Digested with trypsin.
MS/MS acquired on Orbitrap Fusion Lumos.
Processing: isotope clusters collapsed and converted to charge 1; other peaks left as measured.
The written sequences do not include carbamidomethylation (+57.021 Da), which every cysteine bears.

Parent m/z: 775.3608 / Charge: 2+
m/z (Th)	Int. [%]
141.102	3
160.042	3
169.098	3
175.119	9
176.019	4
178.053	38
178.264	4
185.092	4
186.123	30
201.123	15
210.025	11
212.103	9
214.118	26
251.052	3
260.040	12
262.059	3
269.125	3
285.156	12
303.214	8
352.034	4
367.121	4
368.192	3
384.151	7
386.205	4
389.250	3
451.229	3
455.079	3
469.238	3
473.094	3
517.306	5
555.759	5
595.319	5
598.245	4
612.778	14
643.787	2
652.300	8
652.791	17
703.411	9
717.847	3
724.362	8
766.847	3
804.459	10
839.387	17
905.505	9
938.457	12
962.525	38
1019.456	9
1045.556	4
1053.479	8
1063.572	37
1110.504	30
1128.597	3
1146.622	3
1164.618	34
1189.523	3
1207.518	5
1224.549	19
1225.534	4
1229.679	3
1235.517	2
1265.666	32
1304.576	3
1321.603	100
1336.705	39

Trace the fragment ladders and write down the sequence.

For the precursor at m/z 775.3608 in charge state 2+, the neutral mass is 1548.707 Da.

y ions: C-terminus first, starting mass water plus a proton (19.018):
y1 175.119: +156.101 = R
y2 303.214: +128.095 = K
y4 595.319: +292.105 = a mass that would fit E + Y
y5 724.362: +129.043 = E
y6 839.387: +115.025 = D
y7 938.457: +99.070 = V
y8 1053.479: +115.022 = D
y9 1110.504: +57.025 = G
y10 1224.549: +114.045 = N
y11 1321.603: +97.054 = P
The gap from the last y ion to the whole peptide (MH+) is 228.11, which corresponds to a mass that would fit D + L/I, or E + V, or M + P

Sequence with mass gaps: [gap 228.11]PNGDVDE[gap 292.105]KR.

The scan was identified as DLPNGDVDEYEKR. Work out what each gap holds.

228.11 Da is DL, whose residues add up to 228.111.
292.105 Da is YE, whose residues add up to 292.106.
Peptide mass: 1548.706 Da (calculated).

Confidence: firm
Peak annotations:
- y1, 175.119
- y2, 303.214
- y4, 595.319
- y5, 724.362
- y6, 839.387
- y7, 938.457
- y8, 1053.479
- y9, 1110.504
- y9++, 555.759
- y10, 1224.549
- y10++, 612.778
- y11, 1321.603
- y12++, 717.847
- y10-NH3, 1207.518
- y11-NH3, 1304.576
- y11-H2O++, 652.300
- y11-NH3++, 652.791
- a2, 201.123
- parent-NH3++, 766.847
- int PNG, 269.125
- int PNGD, 384.151
- int PNGDVD, 598.245